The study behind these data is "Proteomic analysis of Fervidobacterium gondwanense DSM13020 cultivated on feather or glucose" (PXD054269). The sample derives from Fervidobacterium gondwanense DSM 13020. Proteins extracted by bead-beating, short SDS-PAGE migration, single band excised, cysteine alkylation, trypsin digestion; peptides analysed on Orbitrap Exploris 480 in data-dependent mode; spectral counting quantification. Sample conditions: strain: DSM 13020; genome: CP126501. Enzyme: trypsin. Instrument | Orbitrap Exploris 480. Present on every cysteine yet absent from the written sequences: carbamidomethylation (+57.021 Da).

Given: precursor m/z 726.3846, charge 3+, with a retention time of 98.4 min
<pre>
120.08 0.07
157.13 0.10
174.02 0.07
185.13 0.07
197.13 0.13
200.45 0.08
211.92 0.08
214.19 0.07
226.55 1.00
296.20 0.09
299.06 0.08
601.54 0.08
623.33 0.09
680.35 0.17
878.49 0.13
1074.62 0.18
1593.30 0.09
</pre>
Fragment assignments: 623.33 = y5, 878.49 = y8 +VVG, 1074.62 = y10 +PV, 185.13 = b2 +IA, 157.13 = a2, 120.08 = Imm-F
Top hit: IADYLAENNVPVVVGPFGFR (90%)
Mass error: +0.1 ppm
Protein match: Imidazolonepropionase (SAMN02745226_00719, A0A1M7SBW6)
Location: 253-272
Organism: Fervidobacterium gondwanense
Neutral mass: 2176.132 Da
Residues whose order the peaks leave open: I1-A2, D3-V10, P11-V12, V13-G15, P16-R20